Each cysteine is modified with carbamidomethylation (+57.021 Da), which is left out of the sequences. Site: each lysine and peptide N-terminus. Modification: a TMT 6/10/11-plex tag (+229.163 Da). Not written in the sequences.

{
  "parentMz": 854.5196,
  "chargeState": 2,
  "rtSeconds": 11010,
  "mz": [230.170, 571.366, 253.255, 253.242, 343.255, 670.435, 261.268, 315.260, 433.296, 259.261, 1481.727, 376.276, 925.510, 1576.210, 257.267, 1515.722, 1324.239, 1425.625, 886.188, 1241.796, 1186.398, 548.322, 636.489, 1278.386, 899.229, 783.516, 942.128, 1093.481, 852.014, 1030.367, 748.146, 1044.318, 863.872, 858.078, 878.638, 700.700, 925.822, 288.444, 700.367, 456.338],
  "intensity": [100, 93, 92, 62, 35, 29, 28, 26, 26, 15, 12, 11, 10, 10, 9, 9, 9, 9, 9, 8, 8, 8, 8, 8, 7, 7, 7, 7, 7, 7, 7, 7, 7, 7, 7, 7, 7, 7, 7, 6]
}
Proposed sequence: LIDVIYTLDGK, 0.99
Modified residues: only the fixed ones
Formula: C74[13C]8H136N14[15N]2O22
Theoretical neutral mass: 1707.0224 Da
Precursor error: +1.3 ppm
Bonds covered: 8 of 10
From protein: E3 UFM1-protein ligase 1-like N-terminal domain-containing protein (MGAL_10B083508, A0A8B6DA50)
Protein positions: 43-53
Precursor neutral mass: 1707.025 Da
Residues whose order the peaks leave open: Y6-L8
Labelled peaks: 376.276: y1 | 433.296: y2 | 548.322: y3 | 925.510: y6 | 343.255: b1 | 456.338: b2 | 571.366: b3 | 670.435: b4 | 783.516: b5 | 315.260: a1 | 230.170: intact tag

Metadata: The origin of the sample is Mytilus galloprovincialis. Experimental condition: material: oocytes; multiplexed conditions: seawater control, DMSO 1.5 M, ethylene glycol 1.5 M, each cryoprotectant with flash freezing or monitored slow freezing; fraction: 6. The digest was prepared with trypsin. Tandem mass spectra were obtained on LTQ Orbitrap Elite.